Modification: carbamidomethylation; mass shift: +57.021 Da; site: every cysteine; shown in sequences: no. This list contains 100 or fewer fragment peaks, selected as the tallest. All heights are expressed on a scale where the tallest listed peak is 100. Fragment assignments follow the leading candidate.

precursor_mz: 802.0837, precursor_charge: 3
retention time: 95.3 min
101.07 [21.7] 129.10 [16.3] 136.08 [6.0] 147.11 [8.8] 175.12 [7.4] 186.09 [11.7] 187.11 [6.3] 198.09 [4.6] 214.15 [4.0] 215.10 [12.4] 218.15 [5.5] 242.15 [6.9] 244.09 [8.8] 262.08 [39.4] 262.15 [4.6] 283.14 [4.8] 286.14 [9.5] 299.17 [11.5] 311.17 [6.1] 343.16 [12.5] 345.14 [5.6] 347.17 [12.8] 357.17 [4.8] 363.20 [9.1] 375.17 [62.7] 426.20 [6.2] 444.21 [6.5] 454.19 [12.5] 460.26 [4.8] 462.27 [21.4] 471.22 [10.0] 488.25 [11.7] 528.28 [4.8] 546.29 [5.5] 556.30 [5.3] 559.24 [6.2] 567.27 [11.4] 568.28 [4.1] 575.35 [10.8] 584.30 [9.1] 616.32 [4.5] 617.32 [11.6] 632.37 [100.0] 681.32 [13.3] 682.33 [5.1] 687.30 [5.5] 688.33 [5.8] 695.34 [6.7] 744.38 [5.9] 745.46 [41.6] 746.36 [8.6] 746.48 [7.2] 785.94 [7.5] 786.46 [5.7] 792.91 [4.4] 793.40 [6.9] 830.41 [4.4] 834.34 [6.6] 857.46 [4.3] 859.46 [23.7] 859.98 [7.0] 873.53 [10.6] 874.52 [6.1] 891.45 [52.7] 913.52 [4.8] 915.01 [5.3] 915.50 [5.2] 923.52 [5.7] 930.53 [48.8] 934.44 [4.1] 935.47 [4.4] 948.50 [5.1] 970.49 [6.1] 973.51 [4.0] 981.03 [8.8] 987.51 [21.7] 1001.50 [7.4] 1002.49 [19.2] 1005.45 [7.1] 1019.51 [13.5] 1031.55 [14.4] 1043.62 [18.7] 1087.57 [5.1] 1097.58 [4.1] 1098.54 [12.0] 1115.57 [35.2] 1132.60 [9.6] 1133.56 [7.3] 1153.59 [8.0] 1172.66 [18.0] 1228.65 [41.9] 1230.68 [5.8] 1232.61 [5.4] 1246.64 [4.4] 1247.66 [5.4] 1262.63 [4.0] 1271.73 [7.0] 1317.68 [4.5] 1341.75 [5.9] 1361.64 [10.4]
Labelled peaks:
* 175.12 = y1 +R
* 262.15 = y2 +S
* 363.20 = y3 +T
* 462.27 = y4 +V
* 575.35 = y5 +I
* 632.37 = y6 +G
* 745.46 = y7 +I
* 873.53 = y8 +Q
* 930.53 = y9 +G
* 1043.62 = y10 +L
* 1172.66 = y11 +E
* 1271.73 = y12 +V
* 785.94 = y15^2 +GNK
* 923.52 = y17^2 +QF
* 981.03 = y18^2 +D
* 1031.55 = y19^2 +T
* 215.10 = b2 +VD
* 343.16 = b3 +Q
* 444.21 = b4 +T
* 559.24 = b5 +D
* 687.30 = b6 +Q
* 1005.45 = b9 +FGN
* 567.27 = b10^2 +K
* 1232.61 = b11 +V
* 1361.64 = b12 +E
* 681.32 = b12^2
* 830.41 = b15^2 +LGQ
* 1115.57 = b21^2
* 913.52 = y9-17
* 915.01 = y17-17^2
* 426.20 = b4-18
* 187.11 = a2
* 186.09 = int. GQ
* 214.15 = int. QI-28
* 242.15 = int. QI
* 244.09 = int. DQ
* 299.17 = int. LGQ
* 345.14 = int. DQT
* 101.07 = Imm-Q
ID: VDQTDQFGNKVELGQIGIVTSR [almost certain, 99%]
PTMs: none; Chemical formula: C103H170N30O36; Monoisotopic mass: 2403.2394 Da; Mass error: -4.2 ppm; Measured neutral mass: 2403.229 Da; Residues the ladder does not order: V1-D2, G8-N9
Probable second peptide in the scan: M(+15.99)NIIQQLEAEQAAK, 2+, precursor 801.91. Ions: y1 147.11, y2 218.15, b2 262.08, b3 375.17, b4 488.25, y5 546.29, b5 616.32, b7 857.46, y9 987.51, y11 1228.65

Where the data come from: Cleaved with trypsin. MS/MS on Orbitrap Exploris 480, fragmentation by HCD.